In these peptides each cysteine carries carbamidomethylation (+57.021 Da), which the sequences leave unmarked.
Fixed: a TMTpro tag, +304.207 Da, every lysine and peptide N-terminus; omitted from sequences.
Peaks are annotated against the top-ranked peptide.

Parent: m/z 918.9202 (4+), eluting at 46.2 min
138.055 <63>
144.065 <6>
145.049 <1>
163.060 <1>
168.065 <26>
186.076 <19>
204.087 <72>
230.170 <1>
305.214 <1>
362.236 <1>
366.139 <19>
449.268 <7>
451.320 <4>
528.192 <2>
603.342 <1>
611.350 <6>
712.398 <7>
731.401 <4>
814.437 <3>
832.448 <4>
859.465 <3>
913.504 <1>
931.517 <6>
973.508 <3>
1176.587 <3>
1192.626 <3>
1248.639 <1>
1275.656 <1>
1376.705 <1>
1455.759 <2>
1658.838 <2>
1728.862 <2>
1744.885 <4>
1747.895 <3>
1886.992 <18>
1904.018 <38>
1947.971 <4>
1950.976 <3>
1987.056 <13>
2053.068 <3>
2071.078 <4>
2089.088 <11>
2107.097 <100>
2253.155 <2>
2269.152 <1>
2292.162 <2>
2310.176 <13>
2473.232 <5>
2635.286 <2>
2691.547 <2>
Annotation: Y1 (2107.097), ox HexNAc (204.087), ox HexNAc fragment (138.055), Y0 (1904.018), ox HexNAc-2H2O (168.065), ox HexNAc-H2O (186.076), ox HexHexNAc (366.139), Y2 (2310.176), y3 (712.398), b2 (449.268), ox HexNAc fragment (144.065), y2 (611.350), b7 (931.517), b6 (832.448), b5 (731.401), y1 (451.320), y4 (859.465), b9 (1192.626), b6-H2O (814.437), y5 (973.508), Y1+Fuc (2253.155), ox Hex2HexNAc (528.192), y10 (1455.759), b10-H2O (1275.656), b4 (603.342), b7-H2O (913.504), b1 (362.236), tag ion (305.214)
Matches:
  GSPGQTVN(HexNAc4Hex5Fuc1)FTCK	90%
Mods: an N-glycan of composition HexNAc4Hex5Fuc1 on N8
Monoisotopic mass: 3671.6514 Da
Mass error: +0.1 ppm
Intensity explained: 83%
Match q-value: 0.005
Protein: Tyrosine-protein phosphatase non-receptor type substrate 1 (Sirpa, P97710)
Location: 162-173
Precursor neutral mass: 3671.652 Da
Residues the ladder does not order: P3-G4

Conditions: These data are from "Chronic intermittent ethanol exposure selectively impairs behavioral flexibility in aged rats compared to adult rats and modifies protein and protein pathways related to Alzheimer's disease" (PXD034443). The origin of the sample is Rattus norvegicus. Experimental condition: material: hippocampus; time: aged (70 weeks old at start); tmt mix: ethanol gavage and water gavage rats; fraction: 4. Protease used: trypsin. MS/MS acquired on Q Exactive HF.